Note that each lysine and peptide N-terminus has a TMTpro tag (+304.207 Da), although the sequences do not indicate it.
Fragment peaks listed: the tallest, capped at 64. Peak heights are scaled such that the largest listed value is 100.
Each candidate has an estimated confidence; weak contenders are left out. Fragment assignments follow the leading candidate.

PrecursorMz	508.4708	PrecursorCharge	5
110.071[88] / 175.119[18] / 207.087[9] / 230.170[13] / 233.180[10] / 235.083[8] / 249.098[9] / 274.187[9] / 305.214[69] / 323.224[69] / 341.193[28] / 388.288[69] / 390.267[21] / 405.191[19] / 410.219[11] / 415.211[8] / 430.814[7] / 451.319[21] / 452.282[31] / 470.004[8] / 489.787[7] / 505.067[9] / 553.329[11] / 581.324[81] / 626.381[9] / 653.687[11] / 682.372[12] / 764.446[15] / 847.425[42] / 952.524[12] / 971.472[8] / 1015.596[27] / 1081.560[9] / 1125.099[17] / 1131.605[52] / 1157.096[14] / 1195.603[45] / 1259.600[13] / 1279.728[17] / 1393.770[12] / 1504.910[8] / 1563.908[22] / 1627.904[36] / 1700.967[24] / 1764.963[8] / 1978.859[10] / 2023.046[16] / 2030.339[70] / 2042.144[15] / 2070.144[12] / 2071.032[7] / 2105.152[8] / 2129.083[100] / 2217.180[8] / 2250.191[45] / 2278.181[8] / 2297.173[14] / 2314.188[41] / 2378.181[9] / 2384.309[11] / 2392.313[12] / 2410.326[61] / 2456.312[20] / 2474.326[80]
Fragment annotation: {"175.12": "y1", "1259.60": "y7", "452.28": "b1", "581.32": "b2", "847.43": "b4", "1279.73": "b5", "1393.77": "b6", "2070.14": "b9", "2217.18": "b10", "405.19": "y3-CH4SO", "952.52": "y5-CH4SO", "1081.56": "y6-CH4SO", "1195.60": "y7-CH4SO", "1627.90": "y8-CH4SO", "1764.96": "y9-CH4SO", "2023.05": "y11-CH4SO", "415.21": "b4-H2O^2", "553.33": "a2", "682.37": "a3", "2042.14": "a9", "505.07": "prec-NH3^5", "110.07": "H immonium", "305.21": "tag ion"}
Assignment: FEEHKNEKDM(+15.99)M(+15.99)R
Match confidence: almost certain, 99%
Modified residues: oxidation on M10 and oxidation on M11
Molecular formula: C90[13C]21H179N23[15N]6O33S2
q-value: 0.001
Protein match: NADH dehydrogenase [ubiquinone] 1 beta subcomplex subunit 9 (Ndufb9, Q9CQJ8)
Residues: 48-59
Species: Mus musculus
Measured neutral mass: 2537.318 Da
Stretches of unproven order: E3-H4, E7-D9

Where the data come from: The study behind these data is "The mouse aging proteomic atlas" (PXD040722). The origin of the sample is Mus musculus. Recorded for this sample: strain: C57BL/6J; genotype: wild type; mixed in run: ages 6, 15, 24 and 30 months. Protease for the digest: trypsin. Instrument of acquisition: Orbitrap Fusion Lumos.